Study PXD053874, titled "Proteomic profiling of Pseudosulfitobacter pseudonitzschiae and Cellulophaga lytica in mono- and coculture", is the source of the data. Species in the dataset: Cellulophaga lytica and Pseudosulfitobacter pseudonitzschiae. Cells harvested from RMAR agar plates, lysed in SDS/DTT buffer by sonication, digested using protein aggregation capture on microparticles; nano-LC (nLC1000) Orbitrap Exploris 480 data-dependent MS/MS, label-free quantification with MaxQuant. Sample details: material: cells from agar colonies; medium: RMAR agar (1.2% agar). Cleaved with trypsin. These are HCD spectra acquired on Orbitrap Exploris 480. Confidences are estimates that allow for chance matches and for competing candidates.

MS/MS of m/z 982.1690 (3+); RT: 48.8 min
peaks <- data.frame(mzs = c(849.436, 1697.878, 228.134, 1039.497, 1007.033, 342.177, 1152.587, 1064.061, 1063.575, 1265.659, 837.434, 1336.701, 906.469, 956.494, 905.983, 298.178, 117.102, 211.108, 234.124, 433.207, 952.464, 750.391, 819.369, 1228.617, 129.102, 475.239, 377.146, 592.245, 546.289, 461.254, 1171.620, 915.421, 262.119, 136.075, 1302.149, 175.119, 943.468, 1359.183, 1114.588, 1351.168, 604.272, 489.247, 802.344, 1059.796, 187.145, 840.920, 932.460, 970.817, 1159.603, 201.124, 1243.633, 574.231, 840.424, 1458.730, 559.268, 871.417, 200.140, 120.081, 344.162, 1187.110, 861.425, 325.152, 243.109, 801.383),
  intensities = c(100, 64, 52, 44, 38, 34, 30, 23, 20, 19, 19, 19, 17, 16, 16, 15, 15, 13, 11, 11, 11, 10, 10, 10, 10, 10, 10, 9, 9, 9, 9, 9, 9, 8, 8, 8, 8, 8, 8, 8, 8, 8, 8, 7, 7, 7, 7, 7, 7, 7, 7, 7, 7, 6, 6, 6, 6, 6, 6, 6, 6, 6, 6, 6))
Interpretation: VQNFDNTITTIPTYALISDSFKNWR - 99%
Elemental formula: C134H202N34O41
Error: +2.9 ppm
Bond coverage: 18 of 24
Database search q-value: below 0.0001
Source protein: Mechanosensing system component YbdG (Celly_2827, F0RBJ4)
Observed mass: 2943.485 Da
Peak annotations: immonium F = 120.08, immonium Y = 136.08, y1 = 175.12, a2 = 200.14, int(IS) = 201.12, b2-NH3 = 211.11, b2 = 228.13, int(NF-CO) = 234.12, int(QN) = 243.11, int(NF) = 262.12, b3-NH3 = 325.15, b3 = 342.18, int(NFD) = 377.15, int(PTYA) = 433.21, a4 = 461.25, y3 = 475.24, b4 = 489.25, int(PTYAL) = 546.29, b5 = 604.27, y5 = 750.39, b7-NH3 = 802.34, b7 = 819.37, y6 = 837.43, y14-H2O++ = 840.42, y14-NH3++ = 840.92, y14++ = 849.44, y15++ = 905.98, b8-NH3 = 915.42, b8 = 932.46, y7 = 952.46, y16++ = 956.49, y17++ = 1007.03, y8 = 1039.50, y18++ = 1063.58, y9 = 1152.59, y21++ = 1228.62, y10 = 1265.66, y22++ = 1302.15, y11 = 1336.70, y23++ = 1359.18, y14 = 1697.88